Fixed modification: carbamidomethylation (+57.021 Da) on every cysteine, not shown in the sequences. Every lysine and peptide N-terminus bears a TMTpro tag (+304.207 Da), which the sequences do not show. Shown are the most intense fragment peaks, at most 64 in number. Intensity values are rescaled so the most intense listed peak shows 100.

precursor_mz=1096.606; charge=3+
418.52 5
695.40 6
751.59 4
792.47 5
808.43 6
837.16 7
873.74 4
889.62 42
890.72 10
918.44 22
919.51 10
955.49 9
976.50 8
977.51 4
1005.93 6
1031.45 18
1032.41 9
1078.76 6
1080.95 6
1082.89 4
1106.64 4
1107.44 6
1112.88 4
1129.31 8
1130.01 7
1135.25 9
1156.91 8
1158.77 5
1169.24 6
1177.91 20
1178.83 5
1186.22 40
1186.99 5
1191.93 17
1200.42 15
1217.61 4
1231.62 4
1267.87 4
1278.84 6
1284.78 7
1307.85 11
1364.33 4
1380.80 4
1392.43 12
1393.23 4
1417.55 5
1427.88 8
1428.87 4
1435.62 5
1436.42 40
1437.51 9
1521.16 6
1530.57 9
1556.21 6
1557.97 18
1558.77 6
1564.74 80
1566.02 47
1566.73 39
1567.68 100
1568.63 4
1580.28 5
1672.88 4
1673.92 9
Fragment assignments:
y7	695.40
y8 +P	792.47
y9 +P	889.62
y10 +S	976.50
y17	1672.88
y17²⁺	837.16
y22²⁺	1129.31
y27²⁺	1392.43
y28²⁺ +S	1435.62
b6	918.44
b7 +I	1031.45
b9 +PR	1284.78
b12²⁺ +PFS	808.43
b15²⁺ +PPV	955.49
b19²⁺	1156.91
b20²⁺ +S	1200.42
b20-NH3²⁺ or y12	1191.93
y9 isotope	890.72
b6 isotope	919.51
y10 isotope	977.51
b7 isotope	1032.41
Match: LSGINEIPRPFSPPVTSNTSPPPAAPLAR
Estimated probability: 99%
Calculated monoisotopic mass: 3286.7999 Da | Backbone bonds with an ion: 11 of 28 | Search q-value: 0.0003 | Protein match: F-BAR domain only protein 2 (FCHO2, Q0JRZ9) | Location: 477-505 | Taxon: Homo sapiens | Precursor neutral mass: 3286.796 Da

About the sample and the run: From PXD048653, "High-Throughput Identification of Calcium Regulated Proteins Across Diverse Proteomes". In terms of species, the sample is from Homo sapiens. Sample details: strain: HEK293T; material: cell lysate, soluble fraction after heating; treatment: thermal gradient 42-62 °C (PISA); fraction: 2. Protein cleavage by trypsin. Precursors were fragmented using CID; instrument: Orbitrap Eclipse. Fragment tolerance: 0.5 m/z.